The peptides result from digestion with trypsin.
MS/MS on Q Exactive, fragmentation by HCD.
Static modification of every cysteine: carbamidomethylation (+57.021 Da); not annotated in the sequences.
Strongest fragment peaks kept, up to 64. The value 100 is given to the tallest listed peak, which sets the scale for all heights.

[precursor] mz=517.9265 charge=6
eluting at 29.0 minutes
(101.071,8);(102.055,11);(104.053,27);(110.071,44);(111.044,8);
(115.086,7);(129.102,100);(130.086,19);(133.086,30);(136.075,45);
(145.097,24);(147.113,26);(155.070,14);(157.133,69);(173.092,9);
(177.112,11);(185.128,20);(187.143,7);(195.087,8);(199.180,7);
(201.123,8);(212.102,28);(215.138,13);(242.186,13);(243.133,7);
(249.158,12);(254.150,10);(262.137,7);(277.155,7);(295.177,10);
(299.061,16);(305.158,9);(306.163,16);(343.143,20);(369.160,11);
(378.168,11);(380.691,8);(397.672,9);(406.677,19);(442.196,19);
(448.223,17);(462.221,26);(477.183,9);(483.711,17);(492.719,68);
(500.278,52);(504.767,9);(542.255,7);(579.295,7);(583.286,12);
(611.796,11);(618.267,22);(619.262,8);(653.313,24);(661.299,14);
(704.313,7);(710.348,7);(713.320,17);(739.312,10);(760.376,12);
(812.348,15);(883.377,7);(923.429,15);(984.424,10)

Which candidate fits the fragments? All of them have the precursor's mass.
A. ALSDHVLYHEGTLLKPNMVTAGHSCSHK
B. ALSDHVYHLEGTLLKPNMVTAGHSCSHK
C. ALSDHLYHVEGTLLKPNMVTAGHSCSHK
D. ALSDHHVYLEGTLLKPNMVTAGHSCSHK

Candidate D. Series b and y, matched ions: 14 for A, 16 for B, 14 for C and 19 for D.

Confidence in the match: 0.99
Matched peaks:
129.102	y1-H2O
157.133	a2
492.719	y9++
136.075	immonium Y
110.071	immonium H
212.102	PN internal
104.053	immonium M
147.113	y1
462.221	b8++
145.097	TA-CO internal
653.313	b12-H2O++
618.267	y5
185.128	b2
343.143	PNM internal
406.677	y7++
442.196	y8++
130.086	y1-NH3
713.320	y13++
483.711	y9-H2O++
923.429	b8
812.348	y7
661.299	b6
215.138	TL internal
242.186	LK internal
583.286	b10++
249.158	YL-CO internal
760.376	b7
378.168	y6++
102.055	immonium E
369.160	y6-H2O++
611.796	b11++
254.150	b3-H2O
984.424	y9
173.092	TA internal
477.183	SDHH internal
397.672	y7-H2O++
380.691	b7++
201.123	LS internal
195.087	GH internal
883.377	y8
704.313	y13-H2O++
277.155	YL internal
187.143	TL-CO internal
542.255	y10++
243.133	LE internal